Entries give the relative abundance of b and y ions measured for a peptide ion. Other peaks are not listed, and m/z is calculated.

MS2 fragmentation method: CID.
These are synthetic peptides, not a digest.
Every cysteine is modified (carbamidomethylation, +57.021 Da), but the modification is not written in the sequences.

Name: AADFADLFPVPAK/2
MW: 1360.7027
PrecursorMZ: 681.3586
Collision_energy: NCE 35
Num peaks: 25
218.150 1 y2
258.108 3 b3
315.203 78 y3
405.177 5 b4
414.271 3 y4
476.214 11 b5
479.274 1 y9(2+)
511.324 59 y5
552.808 1 y10(2+)
591.241 7 b6
610.322 3 y11(2+)
645.840 1 y12(2+)
658.392 52 y6
704.325 32 b7
771.476 11 y7
851.393 54 b8
886.503 29 y8
948.446 3 b9
957.540 19 y9
1047.515 100 b10
1104.609 5 y10
1144.567 1 b11
1215.604 6 b12
1219.636 4 y11
1290.673 1 y12

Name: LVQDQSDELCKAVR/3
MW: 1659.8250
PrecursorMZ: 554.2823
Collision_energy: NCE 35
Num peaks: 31
173.116 1 y3(2+)
175.119 1 y1
213.160 53 b2
274.187 1 y2
317.179 2 y5(2+)
341.218 21 b3
345.224 4 y3
373.721 10 y6(2+)
456.245 9 b4
473.319 3 y4
495.755 14 y8(2+)
539.271 38 y9(2+)
584.304 7 b5
603.301 31 y10(2+)
633.350 2 y5
658.811 1 b11(2+)
660.814 100 y11(2+)
671.336 3 b6
694.330 1 b12(2+)
743.864 1 b13(2+)
746.434 1 y6
774.378 44 y13(2+)
786.363 4 b7
875.477 2 y7
915.405 1 b8
990.504 1 y8
1028.490 1 b9
1077.536 1 y9
1188.520 1 b10
1205.594 1 y10
1320.621 1 y11

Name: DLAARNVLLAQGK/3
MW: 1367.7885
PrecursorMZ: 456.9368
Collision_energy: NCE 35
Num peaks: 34
147.113 1 y1
202.119 2 y4(2+)
204.134 1 y2
229.118 12 b2
258.661 4 y5(2+)
264.150 1 b5(2+)
300.155 3 b3
315.203 5 y6(2+)
321.172 1 b6(2+)
332.193 1 y3
364.737 1 y7(2+)
370.706 24 b7(2+)
371.193 24 b4
403.230 14 y4
421.758 1 y8(2+)
427.248 40 b8(2+)
483.790 9 b9(2+)
499.809 3 y9(2+)
516.314 37 y5
519.309 1 b10(2+)
527.294 1 b5
535.327 12 y10(2+)
570.846 100 y11(2+)
583.338 1 b11(2+)
611.849 1 b12(2+)
627.388 1 y12(2+)
629.398 15 y6
641.337 2 b6
728.466 1 y7
740.405 8 b7
842.509 1 y8
853.489 3 b8
966.573 1 b9
998.611 1 y9

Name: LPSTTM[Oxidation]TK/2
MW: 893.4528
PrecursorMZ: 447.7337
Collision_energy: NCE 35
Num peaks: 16
147.113 4 y1
211.144 14 b2
248.160 1 y2
298.176 6 b3
299.149 1 y5(2+)
342.665 4 y6(2+)
391.192 100 y7(2+)
395.196 3 y3
399.224 3 b4
496.244 5 y4
500.271 1 b5
597.291 4 y5
647.307 2 b6
684.323 31 y6
748.355 6 b7
781.376 10 y7

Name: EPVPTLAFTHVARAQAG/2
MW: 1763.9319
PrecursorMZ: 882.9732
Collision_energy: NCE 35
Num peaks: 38
275.135 1 y3
326.171 1 b3
346.172 1 y4
405.222 1 y8(2+)
423.224 1 b4
455.746 1 y9(2+)
502.273 8 y5
524.271 1 b5
529.281 1 y10(2+)
547.287 3 b10(2+)
573.310 12 y6
621.341 2 y12(2+)
632.340 1 b12(2+)
637.356 5 b6
672.379 11 y7
708.393 5 b7
710.391 100 b13(2+)
720.391 65 y14(2+)
745.909 7 b14(2+)
769.926 11 y15(2+)
809.438 23 y8
809.939 23 b15(2+)
818.452 15 y16(2+)
845.457 39 b16(2+)
855.461 9 b8
910.485 12 y9
956.509 1 b9
1057.554 20 y10
1093.568 2 b10
1128.591 18 y11
1192.636 4 b11
1241.675 4 y12
1263.673 3 b12
1342.723 1 y13
1419.774 1 b13
1439.775 12 y14
1490.811 1 b14
1538.844 1 y15

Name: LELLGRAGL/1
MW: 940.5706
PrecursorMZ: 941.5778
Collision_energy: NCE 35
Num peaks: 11
356.218 8 b3
416.262 2 y4
469.302 2 b4
473.283 4 y5
526.324 2 b5
586.367 9 y6
682.425 36 b6
699.451 100 y7
753.462 6 b7
810.483 10 b8
828.494 62 y8

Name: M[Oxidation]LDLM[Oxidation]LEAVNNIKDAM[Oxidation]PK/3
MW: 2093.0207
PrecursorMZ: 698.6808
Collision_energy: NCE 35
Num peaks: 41
244.166 3 y2
261.127 11 b2
353.184 1 y6(2+)
376.154 12 b3
391.201 1 y3
409.726 1 y7(2+)
462.238 11 y4
466.747 1 y8(2+)
489.238 5 b4
523.769 10 y9(2+)
573.303 9 y10(2+)
577.265 4 y5
608.821 20 y11(2+)
636.273 8 b5
673.343 28 y12(2+)
705.360 3 y6
729.885 36 y13(2+)
749.357 3 b6
759.389 1 b13(2+)
803.402 37 y14(2+)
816.902 6 b14(2+)
818.444 3 y7
852.421 1 b15(2+)
859.944 37 y15(2+)
878.400 2 b7
917.458 100 y16(2+)
925.938 1 b16(2+)
932.487 1 y8
949.437 2 b8
974.000 10 y17(2+)
974.465 10 b17(2+)
1046.530 2 y9
1048.505 3 b9
1145.598 1 y10
1162.548 1 b10
1216.635 1 y11
1276.591 1 b11
1345.678 1 y12
1389.675 1 b12
1458.762 1 y13
1517.770 1 b13

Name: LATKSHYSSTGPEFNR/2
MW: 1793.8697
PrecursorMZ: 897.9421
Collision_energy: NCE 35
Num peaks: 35
286.176 2 b3
289.162 1 y2
414.271 3 b4
436.230 6 y3
454.217 1 y8(2+)
488.248 3 b9(2+)
501.303 6 b5
565.273 3 y4
567.283 4 b11(2+)
579.265 1 y10(2+)
615.809 1 b12(2+)
638.362 9 b6
662.326 7 y5
680.331 6 b13(2+)
691.310 13 y12(2+)
719.347 19 y6
753.865 2 b14(2+)
755.358 12 y13(2+)
801.425 16 b7
805.882 26 y14(2+)
820.395 11 y7
841.400 6 y15(2+)
888.457 100 b8
907.427 11 y8
975.489 5 b9
994.459 37 y9
1076.537 4 b10
1133.559 5 b11
1157.522 32 y10
1294.581 24 y11
1359.654 4 b13
1381.613 34 y12
1509.708 2 y13
1610.756 1 y14
1620.765 4 b15

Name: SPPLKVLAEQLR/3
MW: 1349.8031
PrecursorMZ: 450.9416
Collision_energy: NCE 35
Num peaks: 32
175.119 1 y1
185.092 8 b2
208.634 1 y3(2+)
262.166 1 b5(2+)
273.156 1 y4(2+)
282.145 1 b3
288.203 1 y2
308.674 1 y5(2+)
311.700 1 b6(2+)
365.216 1 y6(2+)
368.242 2 b7(2+)
395.229 1 b4
403.760 1 b8(2+)
414.751 1 y7(2+)
416.262 1 y3
468.282 1 b9(2+)
478.798 1 y8(2+)
523.324 1 b5
532.311 1 b10(2+)
535.340 2 y9(2+)
545.304 2 y4
583.866 100 y10(2+)
588.853 1 b11(2+)
616.341 3 y5
622.392 1 b6
632.393 1 y11(2+)
729.425 1 y6
735.476 1 b7
806.513 1 b8
828.494 1 y7
935.556 1 b9
956.589 1 y8

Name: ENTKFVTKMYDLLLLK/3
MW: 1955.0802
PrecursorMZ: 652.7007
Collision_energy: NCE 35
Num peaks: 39
244.093 4 b2
260.197 16 y2
300.228 2 y5(2+)
345.140 6 b3
360.190 1 b6(2+)
373.281 17 y3
439.273 9 y7(2+)
473.235 11 b4
474.761 7 b8(2+)
486.365 14 y4
504.794 38 y8(2+)
540.281 34 b9(2+)
568.841 29 y9(2+)
599.449 60 y5
619.365 38 y10(2+)
620.304 51 b5
621.813 16 b10(2+)
668.899 26 y11(2+)
679.326 23 b11(2+)
714.476 58 y6
719.372 16 b6
735.869 11 b12(2+)
742.433 63 y12(2+)
792.411 14 b13(2+)
806.481 22 y13(2+)
820.420 13 b7
848.953 17 b14(2+)
857.005 34 y14(2+)
877.539 100 y7
905.495 27 b15(2+)
914.026 7 y15(2+)
948.515 14 b8
1008.580 73 y8
1079.555 3 b9
1136.675 3 y9
1237.722 3 y10
1242.619 1 b10
1357.646 1 b11
1470.730 1 b12

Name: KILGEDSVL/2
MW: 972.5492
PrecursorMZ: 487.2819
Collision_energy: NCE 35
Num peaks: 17
231.170 3 y2
242.186 4 b2
271.171 1 b5(2+)
318.202 1 y3
355.270 9 b3
372.200 1 b7(2+)
412.292 35 b4
421.735 31 b8(2+)
433.229 8 y4
541.334 14 b5
562.272 1 y5
619.293 8 y6
656.361 3 b6
732.377 7 y7
743.393 10 b7
842.462 100 b8
845.461 1 y8